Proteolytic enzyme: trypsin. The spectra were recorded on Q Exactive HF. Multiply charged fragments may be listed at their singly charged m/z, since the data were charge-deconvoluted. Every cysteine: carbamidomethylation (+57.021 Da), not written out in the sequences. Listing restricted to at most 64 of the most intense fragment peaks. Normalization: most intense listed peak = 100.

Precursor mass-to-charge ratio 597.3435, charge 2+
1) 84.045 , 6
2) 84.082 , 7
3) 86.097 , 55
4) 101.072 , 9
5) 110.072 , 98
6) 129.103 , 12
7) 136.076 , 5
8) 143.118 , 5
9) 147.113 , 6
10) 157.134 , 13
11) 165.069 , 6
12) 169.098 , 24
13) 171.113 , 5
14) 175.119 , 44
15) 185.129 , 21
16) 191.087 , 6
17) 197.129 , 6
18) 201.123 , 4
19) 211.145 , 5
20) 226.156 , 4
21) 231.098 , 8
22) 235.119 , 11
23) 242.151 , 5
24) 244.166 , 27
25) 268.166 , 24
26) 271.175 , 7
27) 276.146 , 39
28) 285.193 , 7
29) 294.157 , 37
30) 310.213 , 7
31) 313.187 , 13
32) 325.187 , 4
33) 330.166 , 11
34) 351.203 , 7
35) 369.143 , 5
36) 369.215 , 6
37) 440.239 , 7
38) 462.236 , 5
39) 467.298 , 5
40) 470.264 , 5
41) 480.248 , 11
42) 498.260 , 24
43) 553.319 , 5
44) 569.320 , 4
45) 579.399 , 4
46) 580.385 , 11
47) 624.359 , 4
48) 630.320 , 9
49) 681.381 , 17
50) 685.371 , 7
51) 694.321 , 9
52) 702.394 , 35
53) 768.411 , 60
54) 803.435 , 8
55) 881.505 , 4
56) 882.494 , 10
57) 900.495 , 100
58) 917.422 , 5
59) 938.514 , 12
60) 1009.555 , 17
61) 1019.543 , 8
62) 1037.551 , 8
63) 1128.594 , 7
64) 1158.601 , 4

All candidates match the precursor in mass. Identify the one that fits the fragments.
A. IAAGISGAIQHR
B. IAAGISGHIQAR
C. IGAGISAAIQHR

(A)
Match counts for b and y ions: 11 for A, 9 for B and 7 for C.

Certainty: 99%
Assigned peaks: 175.119 is y1, 440.239 is y3, 553.319 is y4, 624.359 is y5, 681.381 is y6, 768.411 is y7, 881.505 is y8, 938.514 is y9, 1009.555 is y10, 185.129 is b2, 313.187 is b4, 157.134 is a2, 285.193 is a4, 242.151 is internal-AGI, 84.045 is immonium Q-NH3, 86.097 is immonium L/I, 101.072 is immonium Q, 110.072 is immonium H